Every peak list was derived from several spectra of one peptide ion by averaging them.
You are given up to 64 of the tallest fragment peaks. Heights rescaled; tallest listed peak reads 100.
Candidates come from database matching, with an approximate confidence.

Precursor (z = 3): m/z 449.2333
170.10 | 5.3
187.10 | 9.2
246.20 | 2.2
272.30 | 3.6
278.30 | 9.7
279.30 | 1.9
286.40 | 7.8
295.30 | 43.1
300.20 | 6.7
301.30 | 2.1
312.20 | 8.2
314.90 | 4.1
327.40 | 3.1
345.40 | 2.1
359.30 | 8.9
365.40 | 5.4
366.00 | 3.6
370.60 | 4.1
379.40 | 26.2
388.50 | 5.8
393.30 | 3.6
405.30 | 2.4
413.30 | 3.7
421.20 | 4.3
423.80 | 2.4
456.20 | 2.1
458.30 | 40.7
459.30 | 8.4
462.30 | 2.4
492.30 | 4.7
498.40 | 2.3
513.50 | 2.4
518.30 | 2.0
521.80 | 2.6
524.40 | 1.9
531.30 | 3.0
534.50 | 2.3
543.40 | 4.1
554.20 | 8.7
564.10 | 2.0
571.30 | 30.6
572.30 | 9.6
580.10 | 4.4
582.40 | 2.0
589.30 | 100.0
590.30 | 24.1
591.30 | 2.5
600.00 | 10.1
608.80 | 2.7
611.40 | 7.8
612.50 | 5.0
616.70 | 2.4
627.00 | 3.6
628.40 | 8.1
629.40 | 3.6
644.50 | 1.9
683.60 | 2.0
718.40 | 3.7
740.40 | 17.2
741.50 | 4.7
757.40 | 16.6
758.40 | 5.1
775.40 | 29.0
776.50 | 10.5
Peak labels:
278.30  y2
295.30  y5^2
359.30  b3
379.40  b7^2 or y7-18^2
393.30  y3
458.30  b4
459.30  b4 M+1
492.30  y4
571.30  b5
589.30  y5
590.30  y5 M+1
628.40  b6
629.40  b6 M+1
718.40  y6
740.40  b7-17
741.50  b7-17 M+1
757.40  b7
775.40  y7
776.50  y7 M+1
Proposed peptides: {"IMNVLGEPVDMK": "very high, 99%"}
Formula: C58H100N14O18S2; Monoisotopic mass: 1344.6781 Da; Intensity explained: 68%; Taxon: Escherichia coli

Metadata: Sample origin: Escherichia coli. Fragment ions were generated by CID. Fragment m/z values are accurate only to about 0.5.